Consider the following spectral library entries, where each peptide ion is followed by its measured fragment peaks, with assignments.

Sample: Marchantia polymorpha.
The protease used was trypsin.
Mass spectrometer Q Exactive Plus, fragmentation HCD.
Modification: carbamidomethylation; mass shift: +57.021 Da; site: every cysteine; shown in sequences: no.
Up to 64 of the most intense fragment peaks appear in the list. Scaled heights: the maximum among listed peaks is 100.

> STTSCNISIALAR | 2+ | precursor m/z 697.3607
[101.021,7%], [101.071,15%], [101.108,7%], [102.055,7%],
[116.071,13%], [118.653,7%], [120.081,19%], [129.066,8%],
[129.102,33%], [130.086,10%], [133.043,11%] (imm(C(cam))), [136.075,28%],
[141.065,6%], [141.299,6%], [143.081,11%], [147.112,24%],
[159.286,7%], [161.092,22%] (a(2)), [170.564,10%], [171.075,12%] (b(2)-18),
[171.111,9%], [175.119,25%] (y(1)), [189.087,27%] (b(2)), [197.128,13%],
[201.122,11%] (internal-IS), [210.704,9%], [211.079,7%], [215.139,51%],
[226.115,7%], [226.154,17%], [228.133,12%] (internal-NI), [241.706,7%],
[243.133,18%], [244.165,100%], [246.155,16%] (y(2)), [248.070,10%] (internal-SC),
[272.123,21%] (b(3)-18), [331.106,7%], [359.154,9%] (b(4)-18), [359.238,13%] (y(3)),
[413.254,7%] (y(4)-17), [430.277,35%] (y(4)), [473.284,8%], [543.363,14%] (y(5)),
[558.244,9%], [559.766,8%], [586.304,9%], [630.392,93%] (y(6)),
[683.770,9%], [743.477,21%] (y(7)), [857.516,50%] (y(8)), [935.496,9%],
[1017.560,37%] (y(9)), [1067.045,11%], [1104.580,39%] (y(10)), [1205.626,26%] (y(11))
Assignment confidence: 0.99

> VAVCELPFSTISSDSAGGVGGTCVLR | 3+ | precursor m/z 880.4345
[120.081,7%] (imm(F)), [129.102,4%], [133.042,4%] (imm(C(cam))), [171.112,11%] (b(2)),
[175.118,14%] (y(1)), [185.164,5%], [213.159,4%], [260.107,4%] (internal-VC),
[270.180,6%] (b(3)), [272.087,6%], [288.202,9%] (y(2)), [290.079,5%] (internal-CE),
[359.117,4%], [389.147,7%] (internal-VCE), [403.163,11%] (internal-CEL), [415.195,4%],
[430.212,4%] (b(4)), [460.184,8%] (internal-AVCE), [502.230,8%] (internal-VCEL), [528.282,5%],
[534.762,5%], [543.766,7%], [546.293,4%] (internal-PFSTI), [547.302,8%] (y(4)),
[559.253,12%] (b(5)), [573.267,22%], [600.302,4%], [644.345,7%] (a(6)),
[648.352,6%] (y(5)), [672.336,33%] (b(6)), [705.369,24%] (y(6)), [726.378,4%],
[752.396,7%], [762.390,100%] (y(7)), [769.387,4%] (b(7)), [817.369,5%],
[823.429,10%], [835.378,6%], [861.459,15%] (y(8)), [892.446,7%],
[904.397,6%], [916.457,8%] (b(8)), [918.480,24%] (y(9)), [922.514,8%],
[957.490,4%] (y(10)-18), [975.500,67%] (y(10)), [975.942,4%], [984.481,4%] (y(20)^2),
[991.522,5%], [1035.586,6%], [1046.538,15%] (y(11)), [1086.528,7%] (b(10)-18),
[1104.546,6%] (b(10)), [1106.617,4%], [1107.469,4%], [1133.566,11%] (y(12)),
[1161.622,7%], [1199.604,5%] (b(11)-18), [1220.667,6%], [1248.596,7%] (y(13)),
[1335.635,6%] (y(14)), [1348.729,5%], [1404.648,4%] (y(15)-18), [1422.657,15%] (y(15))
Assignment confidence: 0.99

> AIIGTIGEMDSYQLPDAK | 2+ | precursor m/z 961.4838
[101.070,3%] (imm(Q)), [120.080,5%], [129.102,4%] (y(1)-18), [136.075,4%] (imm(Y)),
[147.112,6%] (y(1)), [150.400,4%], [157.133,25%] (a(2)), [171.112,3%] (internal-IG),
[185.128,40%] (b(2)), [187.143,5%], [213.086,3%] (internal-PD), [218.149,22%] (y(2)),
[219.149,6%], [242.149,4%] (internal-QL), [247.143,3%], [253.190,6%],
[254.149,17%] (internal-IGT-18), [272.159,11%] (internal-IGT), [277.117,3%], [284.123,4%] (internal-PDA),
[298.211,10%] (b(3)), [325.186,13%], [333.176,6%] (y(3)), [339.238,5%],
[343.196,16%], [355.233,7%] (b(4)), [357.249,3%], [367.234,7%],
[376.185,4%], [410.274,3%], [412.212,5%], [428.285,10%] (a(5)),
[430.228,100%] (y(4)), [438.269,39%] (b(5)-18), [456.280,19%] (b(5)), [495.292,4%],
[506.334,3%], [523.359,6%], [524.351,3%], [541.365,3%] (a(6)),
[543.313,23%] (y(5)), [551.353,14%] (b(6)-18), [569.365,3%] (b(6)), [608.375,3%] (b(7)-18),
[671.371,8%] (y(6)), [834.436,5%] (y(7)), [860.419,4%] (y(16)-18^2), [906.367,3%],
[921.464,13%] (y(8)), [924.374,9%], [1036.491,14%] (y(9)), [1167.527,18%] (y(10)),
[1172.555,3%], [1177.521,3%], [1195.526,4%], [1236.553,4%],
[1296.578,10%] (y(11)), [1297.556,5%], [1335.607,4%], [1353.594,65%] (y(12)),
[1355.584,6%], [1466.677,16%] (y(13)), [1567.721,5%] (y(14)), [1624.756,12%] (y(15))
Assignment confidence: 0.99